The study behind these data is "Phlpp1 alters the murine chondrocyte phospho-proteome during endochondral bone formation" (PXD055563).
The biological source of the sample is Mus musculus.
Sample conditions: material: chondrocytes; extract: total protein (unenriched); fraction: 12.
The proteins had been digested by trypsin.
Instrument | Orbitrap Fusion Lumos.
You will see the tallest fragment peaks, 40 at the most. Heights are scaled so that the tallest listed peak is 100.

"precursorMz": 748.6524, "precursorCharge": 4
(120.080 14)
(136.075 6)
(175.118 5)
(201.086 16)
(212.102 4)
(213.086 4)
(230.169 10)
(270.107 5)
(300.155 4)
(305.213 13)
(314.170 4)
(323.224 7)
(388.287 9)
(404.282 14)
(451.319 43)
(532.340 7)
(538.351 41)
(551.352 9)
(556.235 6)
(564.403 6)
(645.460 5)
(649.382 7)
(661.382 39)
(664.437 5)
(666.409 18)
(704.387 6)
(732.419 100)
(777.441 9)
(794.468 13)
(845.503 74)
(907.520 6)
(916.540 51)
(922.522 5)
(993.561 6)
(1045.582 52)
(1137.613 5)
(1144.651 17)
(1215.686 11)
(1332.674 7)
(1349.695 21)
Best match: [+304.2071]-VQEAIAEVAAELNPDGSAQQQSK[+304.2071] [almost certain, 99%]
Formula: C115[13C]14H213N31[15N]4O45
Calculated mass: 2990.5806 Da
Mass error: -0.0 ppm
Explained intensity: 87%
Cleavages seen: 17 of 22
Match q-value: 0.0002
From protein: Glycerol-3-phosphate acyltransferase 1, mitochondrial (Gpam, Q61586)
Protein positions: 139-161
Observed mass: 2990.580 Da
Order not shown by the fragments: A10-N13, P14-D15, G16-S17
Assigned peaks: 201.086 = int EA | 212.102 = int NP | 213.086 = int PD | 270.107 = int PDG | 300.155 = int AEV | 305.213 = cleaved tag | 314.170 = int EAI | 404.282 = b1 | 451.319 = y1 | 532.340 = b2 | 538.351 = y2 | 556.235 = int PDGSAQ | 649.382 = y3-NH3 | 661.382 = b3 | 666.409 = y3 | 732.419 = b4 | 777.441 = y4-NH3 | 794.468 = y4 | 845.503 = b5 | 916.540 = b6 | 922.522 = y5 | 993.561 = y6 | 1045.582 = b7 | 1137.613 = y8 | 1144.651 = b8 | 1215.686 = b9 | 1332.674 = y10-NH3 | 1349.695 = y10